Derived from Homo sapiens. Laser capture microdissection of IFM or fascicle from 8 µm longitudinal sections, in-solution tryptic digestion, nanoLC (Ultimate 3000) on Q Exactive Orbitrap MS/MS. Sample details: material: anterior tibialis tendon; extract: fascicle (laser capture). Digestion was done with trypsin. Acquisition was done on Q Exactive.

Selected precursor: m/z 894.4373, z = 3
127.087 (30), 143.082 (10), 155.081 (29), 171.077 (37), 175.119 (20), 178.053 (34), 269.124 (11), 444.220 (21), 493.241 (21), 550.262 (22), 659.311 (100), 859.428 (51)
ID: not identified